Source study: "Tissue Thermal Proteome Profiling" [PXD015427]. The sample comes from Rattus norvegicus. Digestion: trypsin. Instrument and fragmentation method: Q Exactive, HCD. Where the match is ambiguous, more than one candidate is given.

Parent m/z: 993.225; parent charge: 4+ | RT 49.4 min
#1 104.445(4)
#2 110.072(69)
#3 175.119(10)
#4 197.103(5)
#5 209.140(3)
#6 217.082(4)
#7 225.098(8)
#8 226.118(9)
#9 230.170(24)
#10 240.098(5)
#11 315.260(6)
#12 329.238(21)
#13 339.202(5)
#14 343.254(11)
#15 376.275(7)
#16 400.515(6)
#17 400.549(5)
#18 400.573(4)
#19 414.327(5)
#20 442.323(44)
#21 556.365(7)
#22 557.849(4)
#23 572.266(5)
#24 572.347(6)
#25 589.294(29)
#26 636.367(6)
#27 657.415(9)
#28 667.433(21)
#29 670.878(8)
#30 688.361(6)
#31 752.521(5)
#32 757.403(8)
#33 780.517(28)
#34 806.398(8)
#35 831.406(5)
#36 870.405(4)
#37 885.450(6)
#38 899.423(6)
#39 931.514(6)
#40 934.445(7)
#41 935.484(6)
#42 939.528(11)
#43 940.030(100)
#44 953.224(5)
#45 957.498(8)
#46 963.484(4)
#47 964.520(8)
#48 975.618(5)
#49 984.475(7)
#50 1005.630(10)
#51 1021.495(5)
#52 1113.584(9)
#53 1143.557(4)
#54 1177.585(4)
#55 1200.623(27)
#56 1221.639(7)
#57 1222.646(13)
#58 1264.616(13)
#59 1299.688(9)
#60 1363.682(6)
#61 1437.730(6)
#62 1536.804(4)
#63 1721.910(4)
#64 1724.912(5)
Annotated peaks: 175.119 -> y1+ +R, 589.294 -> y5+, 688.361 -> y6+ +V, 1021.495 -> y9+ +SM(+15.99)V, 1177.585 -> y11+ +GV, 1264.616 -> y12+ +S, 1363.682 -> y13+ +V, 329.238 -> b1+ +(+229.16)-V, 442.323 -> b2+ +I, 667.433 -> b4+ +PQ, 780.517 -> b5+ +L, 1005.630 -> b7+ +PQ, 636.367 -> b9++ +HE, 870.405 -> b13++, 934.445 -> b15++ +GA, 572.266 -> y5-NH3+, 957.498 -> y9-CH4SO+, 1113.584 -> y11-CH4SO+, 1200.623 -> y12-CH4SO+, 1299.688 -> y13-CH4SO+, 670.878 -> b10-H3PO4++, 885.450 -> b15-H3PO4++, 414.327 -> a2+, 752.521 -> a5+, 197.103 -> int. SH-CO, 217.082 -> int. SE, 225.098 -> int. SH, 226.118 -> int. PQ, 339.202 -> int. IPQ, 110.072 -> imm(H), 230.170 -> tag ion
Match: (+229.16)-VIPQLPQHES(+79.97)GDEGAVSEAESHVSGVSM(+15.99)VVPSTER
How sure: 0.85
Chemical formula: C161[13C]4H267N45[15N]O63PS
Monoisotopic mass: 3968.8666 Da
Matched intensity: 59%
Neutral mass: 3968.871 Da
Order taken from the database: P3-Q4, P6-Q7, H8-E9, S10-E13, G14-A15, V16-H22, G25-V26, S27-V29, P31-E34